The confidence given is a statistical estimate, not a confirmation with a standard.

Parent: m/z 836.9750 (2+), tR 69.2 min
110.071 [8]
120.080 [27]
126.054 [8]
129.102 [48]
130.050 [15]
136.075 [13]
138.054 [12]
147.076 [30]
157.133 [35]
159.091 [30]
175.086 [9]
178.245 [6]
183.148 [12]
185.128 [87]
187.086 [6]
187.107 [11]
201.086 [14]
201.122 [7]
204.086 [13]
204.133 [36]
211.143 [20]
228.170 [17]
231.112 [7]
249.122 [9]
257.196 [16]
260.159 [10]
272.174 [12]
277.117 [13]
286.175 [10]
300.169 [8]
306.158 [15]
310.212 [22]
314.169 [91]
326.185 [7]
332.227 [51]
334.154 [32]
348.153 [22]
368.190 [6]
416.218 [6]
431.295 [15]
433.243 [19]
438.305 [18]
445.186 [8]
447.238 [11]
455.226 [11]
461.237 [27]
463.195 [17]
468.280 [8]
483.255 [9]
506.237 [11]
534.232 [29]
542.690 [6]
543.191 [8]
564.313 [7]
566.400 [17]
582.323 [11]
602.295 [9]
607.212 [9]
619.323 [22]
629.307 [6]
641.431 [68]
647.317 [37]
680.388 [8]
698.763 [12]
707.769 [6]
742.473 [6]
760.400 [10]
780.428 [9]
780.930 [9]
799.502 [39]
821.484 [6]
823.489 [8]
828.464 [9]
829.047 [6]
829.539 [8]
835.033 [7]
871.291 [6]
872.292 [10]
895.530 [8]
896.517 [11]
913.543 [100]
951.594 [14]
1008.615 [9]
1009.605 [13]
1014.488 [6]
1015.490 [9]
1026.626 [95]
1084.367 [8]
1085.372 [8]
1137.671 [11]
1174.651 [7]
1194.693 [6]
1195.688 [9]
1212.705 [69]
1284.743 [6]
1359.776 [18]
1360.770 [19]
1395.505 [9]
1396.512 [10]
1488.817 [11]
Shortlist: {"IAEFWINGTPLVKKG": "99%"}
Mods: none
Elemental formula: C80H125N19O20
Monoisotopic mass: 1671.9348 Da
Matched intensity: 75%
Bonds covered: 12 of 14
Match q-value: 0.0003
Protein match: Serum amyloid P-component (APCS, P02743)
Precursor neutral mass: 1671.935 Da
Order taken from the database: P10-L11, K14-G15
Fragment assignments: [(913.543, "y9"), (1026.626, "y10"), (314.169, "b3"), (185.128, "b2"), (1212.705, "y11"), (641.431, "y6"), (332.227, "y3"), (799.502, "y8"), (647.317, "b5"), (204.133, "y2"), (157.133, "a2"), (334.154, "internal FW"), (159.091, "imm. W"), (534.232, "internal AEFW"), (461.237, "b4"), (120.080, "imm. F"), (619.323, "a5"), (348.153, "internal AEF"), (310.212, "internal PLV"), (211.143, "internal PL"), (433.243, "a4"), (1360.770, "y12 isotope"), (438.305, "internal PLVK"), (1359.776, "y12"), (228.170, "internal VK"), (566.400, "internal PLVKK"), (463.195, "internal EFW"), (257.196, "internal KK"), (431.295, "y4"), (306.158, "internal FW-CO"), (201.086, "internal AE"), (1009.605, "y10-NH3"), (277.117, "internal EF"), (183.148, "internal PL-CO"), (272.174, "internal WI-CO"), (1488.817, "y13"), (896.517, "y9-NH3"), (447.238, "internal FWI"), (187.107, "y2-NH3"), (286.175, "a3"), (760.400, "b6"), (1195.688, "y11-NH3"), (780.930, "y14^2+ isotope"), (249.122, "internal EF-CO"), (1008.615, "y10-H2O"), (1015.490, "b9-NH3"), (828.464, "parent-NH3^2+"), (780.428, "y14^2+"), (895.530, "y9-H2O"), (680.388, "y12^2+"), (300.169, "internal WI"), (445.186, "internal EFW-H2O"), (629.307, "b5-H2O"), (742.473, "y7"), (1194.693, "y11-H2O")]

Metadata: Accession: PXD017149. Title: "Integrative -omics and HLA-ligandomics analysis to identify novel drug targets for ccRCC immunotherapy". The sample under study is from Homo sapiens. HLA class I (W6/32) and class II (Tü39, L243) peptide complexes immunoaffinity purified from tissue; peptides analysed by reversed-phase nanoLC-MS/MS on LTQ Orbitrap, five technical replicates per sample; Proteome Discoverer search, unspecific cleavage, 5% FDR. Conditions of this sample: material: tumor tissue; clinical group: clear cell renal cell carcinoma; extract: HLA class II peptides (Tü39 and L243 immunoprecipitation). A protease was not used on the sample before the peptides were measured. The spectra come from LTQ Orbitrap, and fragmentation was by HCD.